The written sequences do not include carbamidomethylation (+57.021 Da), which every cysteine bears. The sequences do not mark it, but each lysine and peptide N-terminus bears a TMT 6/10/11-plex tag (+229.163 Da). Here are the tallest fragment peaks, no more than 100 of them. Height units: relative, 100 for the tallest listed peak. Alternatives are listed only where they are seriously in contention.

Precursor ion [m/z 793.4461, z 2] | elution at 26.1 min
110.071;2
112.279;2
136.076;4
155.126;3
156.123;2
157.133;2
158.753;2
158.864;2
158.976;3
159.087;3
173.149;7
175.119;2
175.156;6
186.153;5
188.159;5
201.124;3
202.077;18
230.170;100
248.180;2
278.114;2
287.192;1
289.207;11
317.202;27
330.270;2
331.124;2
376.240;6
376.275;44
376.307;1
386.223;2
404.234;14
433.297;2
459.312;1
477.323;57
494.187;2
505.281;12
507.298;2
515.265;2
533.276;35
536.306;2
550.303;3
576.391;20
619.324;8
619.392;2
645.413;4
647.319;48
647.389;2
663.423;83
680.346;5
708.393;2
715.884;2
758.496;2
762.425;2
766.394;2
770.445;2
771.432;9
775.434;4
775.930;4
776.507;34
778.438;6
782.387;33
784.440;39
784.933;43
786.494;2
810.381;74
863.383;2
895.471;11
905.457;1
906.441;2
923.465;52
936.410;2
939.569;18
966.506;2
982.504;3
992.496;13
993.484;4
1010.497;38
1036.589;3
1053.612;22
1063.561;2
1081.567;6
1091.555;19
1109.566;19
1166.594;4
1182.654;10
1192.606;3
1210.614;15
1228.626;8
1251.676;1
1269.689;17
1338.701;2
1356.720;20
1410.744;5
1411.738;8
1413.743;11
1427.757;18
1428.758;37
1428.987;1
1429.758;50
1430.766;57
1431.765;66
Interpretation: SSENYISVTK, 85% or SSENYLSVTK, 15%
Leucine and isoleucine cannot be told apart here.
PTMs: only the fixed ones
Formula: C64[13C]8H118N14[15N]2O23
Precursor mass error: +0.7 ppm
Explained intensity: 70%
Bonds covered: 9 of 9
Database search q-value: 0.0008
Measured neutral mass: 1584.878 Da
Ions assigned, assuming the first: {"376.275": "y1 +K", "477.323": "y2 +T", "576.391": "y3 +V", "663.423": "y4 +S", "776.507": "y5 +I", "939.569": "y6 +Y", "1053.612": "y7 +N", "1182.654": "y8 +E", "1269.689": "y9 +S", "317.202": "b1 +S", "404.234": "b2 +S", "533.276": "b3 +E", "647.319": "b4 +N", "810.381": "b5 +Y", "923.465": "b6 +I", "1010.497": "b7 +S", "1109.566": "b8 +V", "1210.614": "b9 +T", "459.312": "y2-H2O", "645.413": "y4-H2O", "758.496": "y5-H2O", "1036.589": "y7-NH3", "1251.676": "y9-H2O", "386.223": "b2-H2O", "515.265": "b3-H2O", "905.457": "b6-H2O", "906.441": "b6-NH3", "992.496": "b7-H2O", "1091.555": "b8-H2O", "1192.606": "b9-H2O", "289.207": "a1", "376.240": "a2", "505.281": "a3", "619.324": "a4", "782.387": "a5", "895.471": "a6", "982.504": "a7", "1081.567": "a8", "784.440": "precursor-H2O(2+)", "784.933": "precursor-NH3(2+)", "201.124": "int. IS", "278.114": "int. NY", "331.124": "int. SEN", "494.187": "int. SENY", "136.076": "imm. Y", "230.170": "tag ion"}

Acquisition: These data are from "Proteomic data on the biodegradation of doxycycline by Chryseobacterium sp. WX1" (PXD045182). Origin (species): Chryseobacterium sp. P567. Experimental condition: strain: WX1; material: cells; time: 24 h; medium: doxycycline degradation medium. Digestion of the proteins employed trypsin. Mass spectrometer: Orbitrap Exploris 480. Fragmentation method: HCD.